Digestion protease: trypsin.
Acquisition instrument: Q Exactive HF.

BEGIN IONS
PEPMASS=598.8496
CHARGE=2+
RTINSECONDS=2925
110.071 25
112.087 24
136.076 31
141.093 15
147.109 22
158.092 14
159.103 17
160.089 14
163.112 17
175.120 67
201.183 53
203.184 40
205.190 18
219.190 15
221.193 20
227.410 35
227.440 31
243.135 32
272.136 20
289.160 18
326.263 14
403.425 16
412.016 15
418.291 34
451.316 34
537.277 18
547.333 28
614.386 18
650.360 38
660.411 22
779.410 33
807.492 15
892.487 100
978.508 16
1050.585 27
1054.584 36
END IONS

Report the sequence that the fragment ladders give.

Charge 2+ and m/z 598.8496 put the neutral mass of the precursor at 1195.685 Da.

Series: y; read from: C-terminus; start: water plus a proton (19.018):
y1 175.120: +156.102 = R
y2 289.160: +114.040 = N
y4 537.277: +248.117 = possibly F + T (order not shown)
y5 650.360: +113.083 = L/I
y6 779.410: +129.050 = E
Step from the final y ion to the whole peptide (MH+): 417.28 = L/I with the terminal +304.21

With a proton (1.007) as the starting point, the b ladder from the N-terminus reads:
b1 418.291: +417.284 = L/I with the terminal +304.21
b2 547.333: +129.042 = E
b3 660.411: +113.078 = L/I
b4 807.492: +147.081 = F
Last b -> MH+ - H2O (whole peptide): 371.19 = an unresolved gap

Given the precursor mass, the b ion at 807.492 and the y ion at 289.160 break bonds that are 101.05 apart: T

We match the spectrum to (+304.21)-LELFTNR, calculated mass 1195.687 Da. The mass differences alone cannot distinguish L from I.

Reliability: 0.99
Matched peaks: R-17 immonium (112.09), y1-17 (158.09), y1 (175.12), y2-17 (272.14), y2 (289.16), b1 (418.29), y4 (537.28), b2 (547.33), y5 (650.36), b3 (660.41), y6 (779.41), b4 (807.49)